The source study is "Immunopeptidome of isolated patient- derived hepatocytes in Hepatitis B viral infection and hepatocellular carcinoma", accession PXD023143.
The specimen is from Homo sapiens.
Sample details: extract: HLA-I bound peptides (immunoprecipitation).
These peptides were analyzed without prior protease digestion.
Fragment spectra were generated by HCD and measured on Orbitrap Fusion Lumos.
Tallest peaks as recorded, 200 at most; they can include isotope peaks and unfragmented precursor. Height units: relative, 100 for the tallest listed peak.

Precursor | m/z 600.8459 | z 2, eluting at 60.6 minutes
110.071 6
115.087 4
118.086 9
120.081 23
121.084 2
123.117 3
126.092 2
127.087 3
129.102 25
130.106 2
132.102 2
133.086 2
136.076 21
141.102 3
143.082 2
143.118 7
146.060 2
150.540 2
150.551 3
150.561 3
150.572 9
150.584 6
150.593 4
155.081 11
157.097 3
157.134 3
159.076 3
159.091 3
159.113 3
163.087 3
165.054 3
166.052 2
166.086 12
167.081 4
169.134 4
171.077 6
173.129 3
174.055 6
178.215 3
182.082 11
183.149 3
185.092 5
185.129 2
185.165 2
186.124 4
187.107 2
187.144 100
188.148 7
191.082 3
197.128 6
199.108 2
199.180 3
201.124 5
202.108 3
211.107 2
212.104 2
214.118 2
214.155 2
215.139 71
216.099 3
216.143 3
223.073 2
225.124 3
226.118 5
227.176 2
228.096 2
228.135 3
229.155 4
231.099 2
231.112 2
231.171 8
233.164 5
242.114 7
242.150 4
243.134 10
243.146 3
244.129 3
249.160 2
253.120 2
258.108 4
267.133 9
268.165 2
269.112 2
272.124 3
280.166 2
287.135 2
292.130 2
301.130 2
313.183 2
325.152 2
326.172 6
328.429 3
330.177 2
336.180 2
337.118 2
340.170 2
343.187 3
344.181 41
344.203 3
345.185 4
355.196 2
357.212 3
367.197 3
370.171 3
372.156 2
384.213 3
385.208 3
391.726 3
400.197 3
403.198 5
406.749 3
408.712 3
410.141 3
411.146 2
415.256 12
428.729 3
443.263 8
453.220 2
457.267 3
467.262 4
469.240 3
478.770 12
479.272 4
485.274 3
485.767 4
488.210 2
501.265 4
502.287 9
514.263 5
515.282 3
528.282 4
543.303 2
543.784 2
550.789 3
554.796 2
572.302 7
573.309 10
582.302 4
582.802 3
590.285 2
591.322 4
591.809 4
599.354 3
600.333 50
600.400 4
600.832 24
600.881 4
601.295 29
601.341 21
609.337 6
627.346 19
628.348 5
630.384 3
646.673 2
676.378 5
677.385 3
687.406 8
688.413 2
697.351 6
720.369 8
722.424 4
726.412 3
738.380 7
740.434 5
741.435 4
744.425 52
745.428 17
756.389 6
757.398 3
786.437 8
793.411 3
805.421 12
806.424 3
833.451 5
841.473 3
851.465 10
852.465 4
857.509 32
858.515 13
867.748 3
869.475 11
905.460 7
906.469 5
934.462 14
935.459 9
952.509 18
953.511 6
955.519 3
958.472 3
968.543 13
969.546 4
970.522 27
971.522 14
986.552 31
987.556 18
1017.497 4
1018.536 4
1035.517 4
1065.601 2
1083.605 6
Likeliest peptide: TLELGGKSPSIV
ID confidence: 99%
PTMs: none | Formula: C53H93N13O18 | Precursor error: +0.9 ppm | Share of listed intensity explained: 44% | Backbone bonds with an ion: 9 of 11 | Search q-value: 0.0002 | Residues the ladder does not order: T1-L2, P9-S10
Peak assignments:
187.144 → a2
215.139 → b2
744.425 → y8
344.181 → b3
857.509 → y9
986.552 → y10
970.522 → b10
952.509 → b10-18
987.556 → y10 M+1
745.428 → y8 M+1
971.522 → b10 M+1
858.515 → y9 M+1
968.543 → y10-18
415.256 → y4
243.134 → internal LE
502.287 → y5
118.086 → y1
786.437 → b8
231.171 → y2
687.406 → y7
188.148 → a2 M+1
197.128 → b2-18
953.511 → b10-18 M+1
326.172 → b3-18
1083.605 → b11
185.092 → internal SP
201.124 → internal SI
167.081 → internal SP-18
345.185 → b3 M+1
969.546 → y10-18 M+1
186.124 → internal GK
485.767 → b10^2
457.267 → b4
173.129 → internal SI-28
228.135 → internal LGG
726.412 → y8-18
385.208 → b8-17^2
630.384 → y6
225.124 → internal LE-18
216.143 → b2 M+1
344.203 → y7^2
157.097 → internal SP-28
243.146 → internal GGK
272.124 → internal SPS
330.177 → internal GGKS
1065.601 → b11-18
688.413 → y7 M+1